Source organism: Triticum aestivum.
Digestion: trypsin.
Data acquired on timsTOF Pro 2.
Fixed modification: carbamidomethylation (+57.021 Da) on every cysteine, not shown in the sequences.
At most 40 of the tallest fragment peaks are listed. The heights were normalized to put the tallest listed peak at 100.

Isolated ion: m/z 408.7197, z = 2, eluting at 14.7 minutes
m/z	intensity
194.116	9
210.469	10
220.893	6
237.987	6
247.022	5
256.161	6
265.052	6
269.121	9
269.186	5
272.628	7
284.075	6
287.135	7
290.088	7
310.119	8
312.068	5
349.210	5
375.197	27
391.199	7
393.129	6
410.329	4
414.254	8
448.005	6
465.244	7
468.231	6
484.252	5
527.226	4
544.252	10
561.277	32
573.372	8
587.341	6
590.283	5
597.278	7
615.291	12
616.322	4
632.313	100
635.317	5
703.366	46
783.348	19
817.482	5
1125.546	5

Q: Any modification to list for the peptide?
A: No, none to report.

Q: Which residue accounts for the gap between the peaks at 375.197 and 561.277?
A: Observed 186.080, residue mass 186.079, matched to tryptophan (W).

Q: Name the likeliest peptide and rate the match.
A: LAAWAER
Confidence: good, 95%

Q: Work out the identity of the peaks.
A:
mz,ion
256.161,b3
272.628,y4-17(2+)
287.135,y2-17
375.197,y3
544.252,y4-17
561.277,y4
615.291,y5-17
632.313,y5

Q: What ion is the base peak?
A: Ion: y5. m/z: 632.313. Corresponds to the last 5 residues (AWAER), charge 1+.

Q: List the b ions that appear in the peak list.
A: b3.